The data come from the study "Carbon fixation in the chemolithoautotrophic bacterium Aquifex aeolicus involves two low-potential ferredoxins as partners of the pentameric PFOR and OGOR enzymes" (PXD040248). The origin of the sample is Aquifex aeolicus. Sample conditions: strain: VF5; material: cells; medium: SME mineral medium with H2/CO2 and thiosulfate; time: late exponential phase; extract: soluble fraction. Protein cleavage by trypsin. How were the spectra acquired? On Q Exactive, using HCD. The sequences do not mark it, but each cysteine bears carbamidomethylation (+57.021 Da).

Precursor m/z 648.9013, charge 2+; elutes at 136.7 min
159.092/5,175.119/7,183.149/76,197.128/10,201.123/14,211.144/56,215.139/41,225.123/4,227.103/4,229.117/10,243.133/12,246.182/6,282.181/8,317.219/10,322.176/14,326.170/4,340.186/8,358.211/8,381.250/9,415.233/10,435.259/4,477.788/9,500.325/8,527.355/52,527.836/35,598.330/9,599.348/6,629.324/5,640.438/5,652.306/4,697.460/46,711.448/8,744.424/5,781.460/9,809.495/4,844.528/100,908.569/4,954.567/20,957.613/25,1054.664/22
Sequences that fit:
1. ELPLFGIPIAVK: 0.99
Modifications: none
Chemical formula: C64H105N13O15
Mass error: +2.1 ppm
Share of listed intensity explained: 79%
Bonds covered: 8 of 11
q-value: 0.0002
Protein: Glutamyl-tRNA(Gln) amidotransferase subunit A (gatA, O66610)
Position in protein: 61-72
Species: Aquifex aeolicus
Precursor neutral mass: 1295.788 Da
Order not shown by the fragments: E1-L2, P8-I9, V11-K12
Peak identities: 844.53 is y8, 183.15 is internal LP-CO, 211.14 is internal LP, 527.36 is y5, 697.46 is y7, 215.14 is a2, 527.84 is y10^2, 957.61 is y9, 1054.66 is y10, 322.18 is b3-H2O, 243.13 is b2, 317.22 is y3, 415.23 is internal PLFG, 381.25 is internal GIPI, 282.18 is internal PIA, 358.21 is internal PLF, 340.19 is b3, 246.18 is y2, 640.44 is y6, 225.12 is b2-H2O, 435.26 is b4-H2O